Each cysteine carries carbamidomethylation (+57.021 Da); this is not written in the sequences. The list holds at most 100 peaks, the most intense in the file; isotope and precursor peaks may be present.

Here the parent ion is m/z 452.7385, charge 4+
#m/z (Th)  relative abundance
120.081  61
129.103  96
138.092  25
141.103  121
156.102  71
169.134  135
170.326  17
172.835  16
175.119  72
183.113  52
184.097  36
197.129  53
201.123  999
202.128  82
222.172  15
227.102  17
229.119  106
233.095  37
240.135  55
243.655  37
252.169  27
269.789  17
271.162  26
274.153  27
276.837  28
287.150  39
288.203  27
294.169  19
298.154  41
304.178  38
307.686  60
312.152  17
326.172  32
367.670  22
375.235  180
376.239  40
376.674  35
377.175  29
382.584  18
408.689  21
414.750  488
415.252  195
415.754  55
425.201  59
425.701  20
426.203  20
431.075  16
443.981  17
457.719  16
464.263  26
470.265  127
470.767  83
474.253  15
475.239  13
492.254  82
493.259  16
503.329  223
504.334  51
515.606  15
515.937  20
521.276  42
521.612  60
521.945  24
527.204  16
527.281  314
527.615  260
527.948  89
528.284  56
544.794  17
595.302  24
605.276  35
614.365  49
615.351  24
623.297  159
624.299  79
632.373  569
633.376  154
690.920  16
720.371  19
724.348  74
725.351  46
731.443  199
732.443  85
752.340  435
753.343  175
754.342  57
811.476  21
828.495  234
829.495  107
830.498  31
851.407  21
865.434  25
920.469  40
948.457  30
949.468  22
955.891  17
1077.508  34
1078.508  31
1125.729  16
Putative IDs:
  DLFRSTMEPVEKSLR, 99%
Mods: none
Elemental formula: C78H130N22O25S
Matched intensity: 70%
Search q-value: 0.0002
Observed mass: 1806.925 Da
Ions assigned:
m/z 175.119: y(1)
m/z 288.203: y(2)
m/z 375.235: y(3)
m/z 503.329: y(4)
m/z 252.169: y(4)^2
m/z 632.373: y(5)
m/z 731.443: y(6)
m/z 828.495: y(7)
m/z 414.750: y(7)^2
m/z 276.837: y(7)^3
m/z 544.794: y(9)^2
m/z 527.281: y(13)^3
m/z 229.119: b(2)
m/z 720.371: b(6)
m/z 851.407: b(7)
m/z 1077.508: b(9)
m/z 243.655: y(4)-NH3^2
m/z 614.365: y(5)-H2O
m/z 615.351: y(5)-NH3
m/z 307.686: y(5)-H2O^2
m/z 811.476: y(7)-NH3
m/z 470.265: y(8)-H2O^2
m/z 201.123: a(2)
m/z 169.134: int PV-CO
m/z 197.129: int PV
m/z 227.102: int EP
m/z 233.095: int TM
m/z 304.178: int FR
m/z 326.172: int EPV
m/z 492.254: int FRST
m/z 120.081: F immonium
m/z 202.128: a(2) iso1
m/z 376.239: y(3) iso1
m/z 415.252: y(7)^2 iso1
m/z 415.754: y(7)^2 iso2
m/z 470.767: y(8)-H2O^2 iso1
m/z 493.259: int FRST iso1
m/z 504.334: y(4) iso1
m/z 527.615: y(13)^3 iso1
m/z 527.948: y(13)^3 iso2
m/z 528.284: y(13)^3 iso3
m/z 633.376: y(5) iso1
m/z 732.443: y(6) iso1
m/z 829.495: y(7) iso1
m/z 830.498: y(7) iso2
m/z 1078.508: b(9) iso1

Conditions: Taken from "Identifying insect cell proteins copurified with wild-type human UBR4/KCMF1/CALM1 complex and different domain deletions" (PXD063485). The biological source of the sample is Trichoplusia ni. The sample: strain: High Five cells; material: purified recombinant human UBR4/KCMF1/CALM1 complex with copurified insect proteins; extract: HisTrap affinity and size-exclusion purification. Cleaved with Asp-N. Fragmentation by HCD; spectra measured on Orbitrap Exploris 480.